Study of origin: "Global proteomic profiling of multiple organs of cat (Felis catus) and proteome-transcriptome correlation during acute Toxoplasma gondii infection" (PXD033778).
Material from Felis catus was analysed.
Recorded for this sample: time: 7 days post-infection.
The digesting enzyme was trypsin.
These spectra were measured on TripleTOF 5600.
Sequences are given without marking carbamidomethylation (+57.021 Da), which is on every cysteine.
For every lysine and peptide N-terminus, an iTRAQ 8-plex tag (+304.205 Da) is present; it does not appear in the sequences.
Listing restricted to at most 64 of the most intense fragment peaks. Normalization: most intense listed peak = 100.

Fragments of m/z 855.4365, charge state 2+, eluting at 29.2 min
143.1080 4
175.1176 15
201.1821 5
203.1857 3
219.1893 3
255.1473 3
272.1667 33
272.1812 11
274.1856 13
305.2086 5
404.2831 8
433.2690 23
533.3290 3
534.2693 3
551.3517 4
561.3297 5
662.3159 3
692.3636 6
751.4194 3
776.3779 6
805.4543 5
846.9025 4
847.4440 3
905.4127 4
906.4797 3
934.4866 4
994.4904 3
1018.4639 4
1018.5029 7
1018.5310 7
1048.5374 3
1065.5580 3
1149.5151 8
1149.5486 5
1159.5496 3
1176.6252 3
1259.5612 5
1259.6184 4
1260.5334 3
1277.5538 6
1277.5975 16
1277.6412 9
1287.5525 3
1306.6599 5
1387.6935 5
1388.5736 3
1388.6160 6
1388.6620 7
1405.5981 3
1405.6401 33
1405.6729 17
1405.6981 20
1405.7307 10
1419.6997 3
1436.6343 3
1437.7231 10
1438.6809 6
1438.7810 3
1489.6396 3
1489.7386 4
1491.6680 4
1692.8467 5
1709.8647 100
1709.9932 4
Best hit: QQMLENQMEVR [confident, 99%]
Theoretical neutral mass: 1708.8543 Da
Mass error: +2.4 ppm
Intensity explained: 43%
Protein: Spectrin beta chain (SPTBN1, A0ABI7VRP5)
Organism: Felis catus
Residues the ladder does not order: M8-E9
Fragment annotation:
- 175.12: y(1) +R
- 274.19: y(2) +V
- 534.27: y(4) +ME
- 662.32: y(5) +Q
- 776.38: y(6) +N
- 905.41: y(7) +E
- 1018.50: y(8) +L
- 1149.55: y(9) +M
- 1277.60: y(10) +Q
- 433.27: b(1) +Q
- 561.33: b(2) +Q
- 692.36: b(3) +M
- 805.45: b(4) +L
- 934.49: b(5) +E
- 1048.54: b(6) +N
- 1159.55: b(7)-17
- 533.33: a(2)
- 1709.86: precursor